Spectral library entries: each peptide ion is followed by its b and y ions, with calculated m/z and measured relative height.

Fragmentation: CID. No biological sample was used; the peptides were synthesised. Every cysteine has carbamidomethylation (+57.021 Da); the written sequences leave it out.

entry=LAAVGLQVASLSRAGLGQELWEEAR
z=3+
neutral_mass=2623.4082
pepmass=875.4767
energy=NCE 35
m/e,Intensity,ion
256.166,2,b3
355.234,3,b4
375.199,2,y3
412.255,2,b5
504.241,9,y4
525.340,5,b6
559.267,2,y9++
615.809,2,y10++
633.880,2,b13++
644.320,3,y11++
653.398,6,b7
669.399,6,b14++
679.839,5,y12++
690.321,18,y5
697.909,7,b15++
752.466,8,b8
754.451,9,b16++
757.889,16,y13++
782.962,6,b17++
801.405,28,y14++
803.405,11,y6
823.504,8,b9
846.991,8,b18++
857.947,10,y15++
901.463,30,y16++
910.536,2,b10
911.513,14,b19++
932.447,8,y7
936.982,37,y17++
968.055,13,b20++
986.516,24,y18++
1023.620,4,b11
1050.545,40,y19++
1060.506,8,y8
1107.087,17,y20++
1110.652,4,b12
1117.527,20,y9
1125.616,6,b22++
1135.598,100,y21++
1185.132,23,y22++
1190.137,6,b23++
1220.651,25,y23++
1225.656,7,b24++
1230.611,2,y10
1256.169,4,y24++
1266.753,3,b13
1287.633,5,y11
1337.790,3,b14
1358.670,5,y12
1394.811,2,b15
1507.896,2,b16

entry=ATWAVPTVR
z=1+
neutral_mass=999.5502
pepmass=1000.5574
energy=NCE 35
m/e,Intensity,ion
359.171,23,b3
430.208,75,b4
472.288,100,y4
529.277,34,b5
571.356,30,y5
626.330,5,b6
642.393,25,y6
727.377,5,b7
826.446,14,b8
828.473,36,y7
929.520,7,y8

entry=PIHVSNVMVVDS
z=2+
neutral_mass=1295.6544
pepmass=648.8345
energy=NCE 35
m/e,Intensity,ion
211.144,1,b2
221.077,7,y2
320.145,14,y3
348.203,3,b3
374.211,4,b7++
419.214,7,y4
439.731,21,b8++
447.271,5,b4
489.265,99,b9++
534.303,3,b5
538.800,51,b10++
543.766,25,y10++
550.254,11,y5
596.313,100,b11++
600.308,2,y11++
747.415,26,b7
763.365,1,y7
850.398,2,y8
878.455,44,b8
949.466,2,y9
977.524,99,b9
1076.592,31,b10
1086.525,2,y10

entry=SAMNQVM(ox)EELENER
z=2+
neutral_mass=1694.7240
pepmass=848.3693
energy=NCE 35
m/e,Intensity,ion
290.117,2,b3
304.162,6,y2
404.160,4,b4
418.204,35,y3
459.712,2,y7++
532.218,11,b5
533.229,2,y8++
547.247,51,y4
582.764,2,y9++
631.287,15,b6
646.793,6,y10++
660.331,43,y5
703.814,48,y11++
769.335,50,y12++
778.322,17,b7
789.374,28,y6
804.853,13,y13++
907.365,9,b8
918.416,45,y7
1036.407,19,b9
1065.452,100,y8
1149.491,23,b10
1164.520,56,y9
1278.534,24,b11
1292.579,18,y10
1392.577,9,b12
1406.622,12,y11
1521.620,7,b13
1537.662,2,y12